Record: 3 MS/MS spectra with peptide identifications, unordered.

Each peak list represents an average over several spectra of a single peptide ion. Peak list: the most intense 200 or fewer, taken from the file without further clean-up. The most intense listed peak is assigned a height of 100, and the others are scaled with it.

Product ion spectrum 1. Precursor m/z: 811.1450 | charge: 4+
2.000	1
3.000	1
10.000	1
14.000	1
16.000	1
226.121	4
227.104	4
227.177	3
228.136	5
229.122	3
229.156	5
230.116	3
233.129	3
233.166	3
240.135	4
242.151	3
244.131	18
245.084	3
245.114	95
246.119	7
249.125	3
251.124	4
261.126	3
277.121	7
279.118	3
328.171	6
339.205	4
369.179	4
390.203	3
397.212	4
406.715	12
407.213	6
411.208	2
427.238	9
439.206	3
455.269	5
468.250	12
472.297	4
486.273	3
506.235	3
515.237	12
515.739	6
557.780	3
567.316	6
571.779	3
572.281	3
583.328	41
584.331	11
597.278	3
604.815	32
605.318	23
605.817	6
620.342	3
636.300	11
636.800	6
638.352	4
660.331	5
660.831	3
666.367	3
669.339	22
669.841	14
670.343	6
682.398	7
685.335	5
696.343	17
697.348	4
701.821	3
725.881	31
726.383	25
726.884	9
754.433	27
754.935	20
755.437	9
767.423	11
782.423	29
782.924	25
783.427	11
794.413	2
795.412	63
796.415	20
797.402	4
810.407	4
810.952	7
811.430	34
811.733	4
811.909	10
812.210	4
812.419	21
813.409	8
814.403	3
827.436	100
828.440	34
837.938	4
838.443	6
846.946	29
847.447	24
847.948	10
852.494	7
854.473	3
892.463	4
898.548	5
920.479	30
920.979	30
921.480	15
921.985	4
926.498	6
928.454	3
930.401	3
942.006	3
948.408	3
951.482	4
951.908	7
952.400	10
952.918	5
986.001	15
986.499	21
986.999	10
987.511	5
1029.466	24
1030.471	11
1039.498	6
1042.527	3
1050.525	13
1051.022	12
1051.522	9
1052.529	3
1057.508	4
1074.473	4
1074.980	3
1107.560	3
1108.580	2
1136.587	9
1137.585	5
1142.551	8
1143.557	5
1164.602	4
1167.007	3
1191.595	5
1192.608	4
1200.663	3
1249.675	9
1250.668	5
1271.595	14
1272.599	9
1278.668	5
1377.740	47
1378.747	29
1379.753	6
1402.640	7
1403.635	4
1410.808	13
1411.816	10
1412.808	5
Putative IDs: {"VDARQDQTDIEMFELLEPIADGFRNYR": "99%"}
Mods: none
What each peak is: 406.715 [y6²⁺]; 604.815 [y10²⁺]; 669.339 [y11²⁺ +E]; 725.881 [y12²⁺ +L]; 782.423 [y13²⁺ +L]; 846.946 [y14²⁺ +E]; 920.479 [y15²⁺ +F]; 986.001 [y16²⁺ +M]; 1050.525 [y17²⁺ +E]; 685.335 [b6]; 1029.466 [b9 +QTD]; 515.237 [b9²⁺]; 1142.551 [b10 +I]; 571.779 [b10²⁺]; 1271.595 [b11 +E]; 636.300 [b11²⁺]; 1402.640 [b12 +M]; 701.821 [b12²⁺]; 1191.595 [y10-NH3]; 660.331 [y11-H2O²⁺]; 837.938 [y14-H2O²⁺]; 506.235 [b9-H2O²⁺]; 1057.508 [b18-NH3²⁺]; 390.203 [int FEL]; 397.212 [int PIAD]; 407.213 [y6²⁺ 13C]; 515.739 [b9²⁺ 13C]; 572.281 [b10²⁺ 13C]; 605.318 [y10²⁺ 13C]; 605.817 [y10²⁺ 13C2]; 636.800 [b11²⁺ 13C]; 660.831 [y11-H2O²⁺ 13C]; 669.841 [y11²⁺ 13C]; 670.343 [y11²⁺ 13C2]; 726.383 [y12²⁺ 13C]; 726.884 [y12²⁺ 13C2]; 782.924 [y13²⁺ 13C]; 783.427 [y13²⁺ 13C2]; 838.443 [y14-H2O²⁺ 13C]; 847.447 [y14²⁺ 13C]; 847.948 [y14²⁺ 13C2]; 920.979 [y15²⁺ 13C]; 921.480 [y15²⁺ 13C2]; 921.985 [y15²⁺ 13C3]; 986.499 [y16²⁺ 13C]; 986.999 [y16²⁺ 13C2]; 987.511 [y16²⁺ 13C3]; 1030.471 [b9 13C]; 1051.022 [y17²⁺ 13C]; 1051.522 [y17²⁺ 13C2]; 1143.557 [b10 13C]; 1192.608 [y10-NH3 13C]; 1272.599 [b11 13C]; 1403.635 [b12 13C]

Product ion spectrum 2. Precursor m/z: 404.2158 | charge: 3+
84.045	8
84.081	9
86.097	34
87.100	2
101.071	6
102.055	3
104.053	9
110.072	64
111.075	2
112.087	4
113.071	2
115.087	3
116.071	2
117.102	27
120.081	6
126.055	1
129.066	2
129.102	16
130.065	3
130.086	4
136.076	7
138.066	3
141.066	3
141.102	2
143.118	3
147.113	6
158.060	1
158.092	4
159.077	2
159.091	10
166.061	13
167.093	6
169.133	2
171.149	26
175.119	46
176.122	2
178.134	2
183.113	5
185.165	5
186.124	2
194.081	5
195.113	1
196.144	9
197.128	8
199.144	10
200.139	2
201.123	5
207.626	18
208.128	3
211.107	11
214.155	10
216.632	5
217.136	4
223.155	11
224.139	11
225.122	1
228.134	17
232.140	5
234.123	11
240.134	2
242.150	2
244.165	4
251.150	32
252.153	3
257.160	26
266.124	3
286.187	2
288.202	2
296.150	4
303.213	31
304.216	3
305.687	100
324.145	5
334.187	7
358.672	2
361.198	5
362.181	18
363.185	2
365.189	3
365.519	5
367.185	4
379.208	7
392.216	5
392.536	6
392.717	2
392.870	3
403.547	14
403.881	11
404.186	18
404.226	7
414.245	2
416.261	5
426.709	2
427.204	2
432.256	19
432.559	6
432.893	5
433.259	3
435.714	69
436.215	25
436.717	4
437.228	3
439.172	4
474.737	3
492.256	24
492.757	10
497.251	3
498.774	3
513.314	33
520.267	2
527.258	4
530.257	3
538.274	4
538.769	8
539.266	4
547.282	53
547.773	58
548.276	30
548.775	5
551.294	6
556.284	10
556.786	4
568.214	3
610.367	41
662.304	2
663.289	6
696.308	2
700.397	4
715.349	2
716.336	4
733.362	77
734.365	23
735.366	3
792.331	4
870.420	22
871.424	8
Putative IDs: {"VQLHWDEKR": "99%"}
Mods: none
What each peak is: 175.119 [y1 +R]; 303.213 [y2 +K]; 432.256 [y3 +E]; 216.632 [y3²⁺]; 547.282 [y4 +D]; 733.362 [y5 +W]; 367.185 [y5²⁺]; 870.420 [y6 +H]; 435.714 [y6²⁺]; 492.256 [y7²⁺ +L]; 556.284 [y8²⁺ +Q]; 228.134 [b2 +VQ]; 158.092 [y1-NH3]; 286.187 [y2-NH3]; 414.245 [y3-H2O]; 207.626 [y3-H2O²⁺]; 530.257 [y4-NH3]; 715.349 [y5-H2O]; 716.336 [y5-NH3]; 358.672 [y5-NH3²⁺]; 426.709 [y6-H2O²⁺]; 427.204 [y6-NH3²⁺]; 547.773 [y8-NH3²⁺]; 211.107 [b2-NH3]; 200.139 [a2]; 214.155 [int QL-CO]; 223.155 [int LH-CO]; 242.150 [int QL]; 251.150 [int LH]; 296.150 [int HW-CO]; 324.145 [int HW]; 379.208 [int QLH]; 437.228 [int LHW]; 439.172 [int HWD]; 568.214 [int HWDE]; 84.045 [E-H2O immonium]; 84.081 [K-NH3 immonium]; 86.097 [L/I immonium]; 101.071 [Q immonium]; 102.055 [E immonium]; 110.072 [H immonium]; 112.087 [R-NH3 immonium]; 159.091 [W immonium]; 87.100 [L/I immonium 13C]; 111.075 [H immonium 13C]; 176.122 [y1 13C]; 208.128 [y3-H2O²⁺ 13C]; 252.153 [int LH 13C]; 304.216 [y2 13C]; 433.259 [y3 13C]; 436.215 [y6²⁺ 13C]; 436.717 [y6²⁺ 13C2]; 492.757 [y7²⁺ 13C]; 548.276 [y8-NH3²⁺ 13C]; 548.775 [y8-NH3²⁺ 13C2]; 556.786 [y8²⁺ 13C]; 734.365 [y5 13C]; 735.366 [y5 13C2]; 871.424 [y6 13C]

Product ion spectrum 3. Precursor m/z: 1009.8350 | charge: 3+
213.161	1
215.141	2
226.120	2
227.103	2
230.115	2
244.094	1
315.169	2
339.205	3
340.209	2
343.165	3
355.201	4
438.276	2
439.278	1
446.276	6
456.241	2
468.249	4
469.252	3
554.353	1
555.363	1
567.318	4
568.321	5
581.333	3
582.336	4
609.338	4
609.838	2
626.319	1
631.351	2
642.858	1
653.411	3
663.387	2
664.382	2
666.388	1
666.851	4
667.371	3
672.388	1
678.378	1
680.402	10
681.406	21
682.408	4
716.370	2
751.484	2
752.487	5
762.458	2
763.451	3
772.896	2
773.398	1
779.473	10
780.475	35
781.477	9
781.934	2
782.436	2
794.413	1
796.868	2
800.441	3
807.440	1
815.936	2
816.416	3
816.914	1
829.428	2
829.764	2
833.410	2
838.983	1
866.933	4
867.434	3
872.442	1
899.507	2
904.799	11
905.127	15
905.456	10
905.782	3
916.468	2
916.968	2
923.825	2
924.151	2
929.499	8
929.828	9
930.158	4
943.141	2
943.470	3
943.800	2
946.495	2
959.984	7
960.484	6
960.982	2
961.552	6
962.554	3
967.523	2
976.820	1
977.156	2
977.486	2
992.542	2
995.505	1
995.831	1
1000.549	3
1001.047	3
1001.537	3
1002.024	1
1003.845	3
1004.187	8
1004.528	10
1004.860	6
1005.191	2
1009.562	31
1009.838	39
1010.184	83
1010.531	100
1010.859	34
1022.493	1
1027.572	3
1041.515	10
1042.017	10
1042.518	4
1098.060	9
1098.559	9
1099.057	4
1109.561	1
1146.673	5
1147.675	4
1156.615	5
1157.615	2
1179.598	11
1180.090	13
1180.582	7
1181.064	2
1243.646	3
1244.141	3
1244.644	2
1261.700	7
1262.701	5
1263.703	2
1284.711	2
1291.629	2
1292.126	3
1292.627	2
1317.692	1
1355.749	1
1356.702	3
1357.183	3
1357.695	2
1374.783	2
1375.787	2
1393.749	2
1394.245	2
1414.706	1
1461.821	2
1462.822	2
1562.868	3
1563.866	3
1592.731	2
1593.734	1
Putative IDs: {"VTDPEKYLYSVTSPDDSLRQATDSALR": "99%"}
Mods: none
What each peak is: 446.276 [y4]; 609.338 [y11²⁺]; 666.851 [y12²⁺ +D]; 772.896 [y14²⁺ +PD]; 816.416 [y15²⁺ +S]; 866.933 [y16²⁺ +T]; 916.468 [y17²⁺ +V]; 959.984 [y18²⁺ +S]; 1041.515 [y19²⁺ +Y]; 1098.060 [y20²⁺ +L]; 1179.598 [y21²⁺ +Y]; 1243.646 [y22²⁺ +K]; 904.799 [y24³⁺ +PE]; 943.141 [y25³⁺ +D]; 976.820 [y26³⁺ +T]; 833.410 [b7]; 946.495 [b8 +L]; 1109.561 [b9 +Y]; 1291.629 [b23²⁺]; 1003.845 [precursor-H2O³⁺]; 1009.838 [precursor³⁺]; 355.201 [int PEK]; 568.321 [int KYLY]; 631.351 [int PEKYL]; 794.413 [int PEKYLY]; 609.838 [y11²⁺ 13C]; 773.398 [y14²⁺ 13C]; 816.914 [y15²⁺ 13C]; 867.434 [y16²⁺ 13C]; 905.127 [y24³⁺ 13C]; 905.456 [y24³⁺ 13C2]; 905.782 [y24³⁺ 13C3]; 916.968 [y17²⁺ 13C]; 943.470 [y25³⁺ 13C]; 943.800 [y25³⁺ 13C2]; 960.484 [y18²⁺ 13C]; 960.982 [y18²⁺ 13C2]; 977.156 [y26³⁺ 13C]; 977.486 [y26³⁺ 13C2]; 1004.187 [precursor-H2O³⁺ 13C]; 1004.528 [precursor-H2O³⁺ 13C2]; 1004.860 [precursor-H2O³⁺ 13C3]; 1010.184 [precursor³⁺ 13C]; 1010.531 [precursor³⁺ 13C2]; 1010.859 [precursor³⁺ 13C3]; 1042.017 [y19²⁺ 13C]; 1042.518 [y19²⁺ 13C2]; 1098.559 [y20²⁺ 13C]; 1099.057 [y20²⁺ 13C2]; 1180.090 [y21²⁺ 13C]; 1180.582 [y21²⁺ 13C2]; 1181.064 [y21²⁺ 13C3]; 1244.141 [y22²⁺ 13C]; 1244.644 [y22²⁺ 13C2]; 1292.126 [b23²⁺ 13C]; 1292.627 [b23²⁺ 13C2]

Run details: Sample organism: Escherichia coli. Fragmentation was done with HCD.